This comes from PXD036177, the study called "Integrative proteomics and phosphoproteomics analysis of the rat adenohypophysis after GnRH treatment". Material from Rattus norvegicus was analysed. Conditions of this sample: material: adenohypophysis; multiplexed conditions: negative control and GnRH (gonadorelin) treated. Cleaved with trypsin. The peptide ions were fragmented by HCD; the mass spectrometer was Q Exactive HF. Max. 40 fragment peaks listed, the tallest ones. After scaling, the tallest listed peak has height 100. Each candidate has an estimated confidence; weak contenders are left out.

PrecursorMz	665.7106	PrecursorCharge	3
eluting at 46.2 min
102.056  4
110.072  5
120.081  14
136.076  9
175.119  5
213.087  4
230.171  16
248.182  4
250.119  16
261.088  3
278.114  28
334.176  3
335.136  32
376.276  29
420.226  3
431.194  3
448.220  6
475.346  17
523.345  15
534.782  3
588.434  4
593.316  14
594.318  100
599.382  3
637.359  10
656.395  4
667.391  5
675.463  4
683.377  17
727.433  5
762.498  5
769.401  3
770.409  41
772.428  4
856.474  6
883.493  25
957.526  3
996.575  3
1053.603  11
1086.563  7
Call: (tmt)-QIQGAETEFSSLVK(tmt)
Est. probability: 0.99
Mods: a TMT 6/10/11-plex tag on the N-terminus and a TMT 6/10/11-plex tag on K14
Monoisotopic mass: 1994.1090 Da
Cleavages seen: 11 of 13
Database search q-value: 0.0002
Stretches of unproven order: Q1-Q3
Annotation:
mz,ion
102.056,imm(E)
120.081,imm(F)
230.171,tag ion
376.276,y1
475.346,y2
588.434,y3
599.382,b3
656.395,b4
675.463,y4
727.433,b5
762.498,y5
856.474,b6
957.526,b7
1086.563,b8